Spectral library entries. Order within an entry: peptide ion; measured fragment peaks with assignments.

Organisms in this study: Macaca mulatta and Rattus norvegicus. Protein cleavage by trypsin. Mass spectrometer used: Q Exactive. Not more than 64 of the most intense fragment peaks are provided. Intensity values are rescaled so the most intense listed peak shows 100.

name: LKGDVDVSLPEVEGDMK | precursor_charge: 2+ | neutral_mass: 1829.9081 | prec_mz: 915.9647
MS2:
129.102, 100.0 y1-18
130.086, 3.9 y1-17
136.075, 6.0
138.055, 16.8
141.102, 3.1
147.112, 16.1 y1
155.081, 3.5
168.065, 4.1
169.097, 3.2
173.128, 4.0
175.119, 12.0
183.149, 3.0
185.164, 3.7
199.106, 4.6 int(PE-28)
204.086, 10.9
226.118, 14.3
227.102, 10.6 int(PE)
228.134, 4.1
242.186, 14.9 b2
244.091, 4.0
261.157, 3.9
272.124, 3.4 int(GDV)
276.100, 4.5
278.152, 25.1 y2
288.202, 31.5
326.170, 3.1 int(PEV)
327.201, 4.6
414.232, 12.9 b4
427.219, 3.1 int(SLPE)
428.212, 5.9
450.197, 19.6 y4
455.216, 3.5
513.298, 6.0 b5
525.241, 3.2
569.248, 4.0
579.244, 10.3 y5
614.300, 3.3
627.257, 18.4 int(PEVEGD)
628.328, 10.9 b6
678.309, 13.8 y6
686.336, 4.7
700.414, 3.9
727.395, 12.8 b7
844.388, 5.9
859.416, 10.3 y16(2+)
904.226, 4.4
904.403, 79.9 y8
906.398, 4.6
910.484, 4.3 b9-17
927.511, 11.6 b9
975.429, 4.4
1017.490, 10.2 y9
1034.512, 10.0
1104.514, 33.9 y10
1150.528, 4.0
1203.597, 18.5 y11
1230.636, 6.1
1308.575, 5.8
1315.628, 11.2
1316.651, 10.2
1318.623, 23.2 y12
1319.607, 13.8
1419.682, 4.1
1589.732, 25.0 y15
$$$$
P(correct): 0.99

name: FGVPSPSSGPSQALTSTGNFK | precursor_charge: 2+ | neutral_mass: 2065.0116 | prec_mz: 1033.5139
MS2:
147.113, 12.6 y1
157.097, 13.8 int(GV)
167.081, 13.6 int(PS-18)
175.119, 12.1
185.091, 30.3 int(PS)
201.087, 5.6
203.084, 4.9
204.086, 10.8
205.097, 21.7 b2
226.118, 8.6
254.113, 9.6 int(SPS-18)
272.125, 8.8 int(SPS)
294.180, 9.6 y2
304.163, 15.7 b3
317.127, 22.7
329.144, 4.8 int(PSSG)
369.177, 10.2 int(PSPS)
408.224, 5.2 y3
465.245, 18.7 y4
470.240, 5.5 b5-18
488.251, 4.3 b5
495.220, 4.5
513.230, 9.6 int(PSPSSG)
566.292, 19.0 y5
653.323, 34.6 y6
690.254, 5.0
754.372, 43.0 y7
781.385, 11.3 y16-17(2+)
789.889, 100.0 y16(2+)
825.394, 9.4
833.408, 12.3 y17(2+)
867.460, 25.4 y8
872.926, 5.5 y18-18(2+)
873.436, 12.2
876.477, 5.2
881.935, 56.3 y18(2+)
922.947, 10.7 y19-17(2+)
929.581, 10.1
931.472, 4.3 y19(2+)
938.491, 30.3 y9
947.595, 4.9
956.474, 19.0
1009.485, 4.6
1014.638, 35.2
1015.642, 41.4
1066.549, 11.5 y10
1071.581, 4.7
1072.580, 13.4
1100.547, 5.3
1153.574, 4.9 y11
1233.603, 4.7 y12-17
1250.637, 37.7 y12
1282.647, 11.4
1283.646, 12.5
1289.630, 5.2 y13-18
1307.655, 45.3 y13
1363.615, 4.6
1394.692, 29.5 y14
1481.709, 17.3 y15
1482.740, 7.3
1561.782, 5.0
1578.770, 55.5 y16
1665.801, 21.0 y17
1762.863, 27.5 y18
$$$$
P(correct): 0.99

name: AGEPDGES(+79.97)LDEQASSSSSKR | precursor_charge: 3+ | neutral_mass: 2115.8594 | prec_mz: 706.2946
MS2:
147.112, 14.9
171.112, 15.5
175.118, 41.6 y1
187.071, 23.9
199.107, 12.6
227.102, 14.5
244.165, 13.6
258.107, 28.6 b3
301.186, 52.0
337.124, 44.2
369.689, 17.7 y7(2+)
381.179, 27.0
399.150, 15.1 int(GEPD)
416.216, 15.9
477.276, 17.7 y4
487.249, 19.8
529.223, 18.8
564.307, 34.0 y5
579.361, 23.2
581.256, 12.9
582.263, 19.1 y11-18(2+)
585.768, 30.9
587.931, 44.3
614.923, 13.7
616.289, 34.2
620.591, 43.5 y17(3+)
634.752, 21.1
635.270, 12.6
639.841, 17.0
648.821, 17.6
651.339, 49.2 y6
656.848, 23.3
657.333, 58.4
657.824, 43.9
662.309, 15.4
672.958, 16.0
696.277, 21.3
697.292, 17.2
738.370, 86.0 y7
775.360, 22.8 y15-98(2+)
794.253, 20.3
802.354, 26.9
809.410, 56.4 y8
824.352, 15.6 y15(2+)
825.322, 17.4
832.867, 24.3 y16-98(2+)
871.373, 34.5
881.393, 69.9 y17-98(2+)
905.397, 30.8
906.389, 12.9
909.376, 14.2
923.304, 18.3
930.386, 12.9 y17(2+)
930.882, 18.3 y17(2+)+i
937.479, 17.2
940.337, 11.9
944.892, 12.5
953.388, 13.6 b10-98
969.348, 17.1
1000.415, 26.9
1057.442, 100.0
1066.511, 15.6 y10
1155.410, 33.7
1181.538, 11.9 y11
$$$$
P(correct): 0.99

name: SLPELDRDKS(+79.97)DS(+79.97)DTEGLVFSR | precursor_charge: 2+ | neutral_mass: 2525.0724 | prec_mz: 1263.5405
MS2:
175.118, 6.6 y1
186.075, 4.3
204.085, 7.3
262.148, 2.6 y2
366.136, 3.2
409.216, 6.3 y3
508.282, 4.3 y4
678.390, 12.7 y6
684.311, 3.9
807.431, 2.7 y7
811.420, 3.0 b7
838.398, 6.0
847.410, 2.3
887.393, 3.1 y15-98(2+)
896.399, 2.3
908.473, 17.9 y8
926.455, 10.4 b8
927.444, 4.4
952.442, 2.6
988.468, 2.2
1023.497, 3.5 y9
1036.549, 2.5 b9-18
1054.545, 10.4 b9
1056.505, 3.4
1065.503, 3.1
1074.509, 3.3
1092.522, 8.7 y10-98
1093.540, 4.6
1105.558, 8.3
1110.536, 3.5
1114.496, 2.5 y19-98(2+)
1123.563, 4.8 b10-98
1124.551, 3.1
1136.533, 2.7
1148.045, 3.3
1150.540, 2.9
1155.529, 1.4
1156.550, 21.8
1165.558, 100.0
1172.495, 2.7 y10-18
1174.566, 13.6
1175.550, 3.7
1190.499, 6.5 y10
1197.018, 2.2
1205.545, 11.7
1207.554, 9.3 y11-98
1214.550, 37.0 parent-98(2+)
1215.531, 12.2
1220.580, 2.9
1225.557, 3.0
1238.597, 8.8 b11-98
1276.571, 4.8
1305.529, 3.1 y11
1307.609, 2.7
1374.558, 5.8 y12-98
1404.657, 3.3
1405.636, 4.2
1422.642, 9.1
1440.635, 3.4
1441.657, 2.2
1502.658, 4.2 y13-98
1503.631, 2.7
1520.623, 4.2 b13-98
1652.725, 2.4
$$$$
P(correct): 0.99